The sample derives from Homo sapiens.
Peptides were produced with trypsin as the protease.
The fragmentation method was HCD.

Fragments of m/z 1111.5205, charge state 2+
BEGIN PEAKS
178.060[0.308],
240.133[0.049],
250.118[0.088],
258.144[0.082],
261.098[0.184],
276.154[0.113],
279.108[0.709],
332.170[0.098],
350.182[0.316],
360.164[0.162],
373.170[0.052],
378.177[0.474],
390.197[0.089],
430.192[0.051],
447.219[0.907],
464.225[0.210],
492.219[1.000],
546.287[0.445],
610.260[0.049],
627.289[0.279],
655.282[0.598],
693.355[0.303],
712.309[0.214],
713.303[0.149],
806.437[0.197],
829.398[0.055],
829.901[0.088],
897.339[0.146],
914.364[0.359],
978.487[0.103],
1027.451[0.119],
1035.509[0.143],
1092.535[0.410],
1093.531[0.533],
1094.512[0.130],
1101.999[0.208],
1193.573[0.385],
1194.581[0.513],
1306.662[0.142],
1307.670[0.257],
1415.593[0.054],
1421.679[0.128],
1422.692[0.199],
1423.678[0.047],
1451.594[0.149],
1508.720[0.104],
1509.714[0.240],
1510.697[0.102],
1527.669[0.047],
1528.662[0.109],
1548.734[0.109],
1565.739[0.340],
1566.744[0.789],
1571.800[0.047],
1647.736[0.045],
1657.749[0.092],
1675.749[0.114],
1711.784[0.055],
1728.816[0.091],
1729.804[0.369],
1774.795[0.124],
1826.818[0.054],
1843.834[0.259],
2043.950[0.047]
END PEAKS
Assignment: [Acetyl]-HTVNYGSDLTGGGDLFVGNEK
Certainty: 0.99
Elemental formula: C96H144N26O35 | Theoretical neutral mass: 2221.0287 Da | Precursor error: -1.0 ppm | Intensity explained: 37% | Backbone bonds with an ion: 15 of 20 | Protein's organism: Homo sapiens | Measured neutral mass: 2221.026 Da
Annotated peaks:
y2	276.154
y3	390.197
y4	447.219
y5	546.287
y6	693.355
y7	806.437
y9	978.487
y10	1035.509
y11	1092.535
y12	1193.573
y13	1306.662
y14	1421.679
y15	1508.720
y16	1565.739
y17	1728.816
y2-H2O	258.144
y3-NH3	373.170
y4-NH3	430.192
y17-NH3	1711.784
y11 iso1	1093.531
y12 iso1	1194.581
y14 iso1	1422.692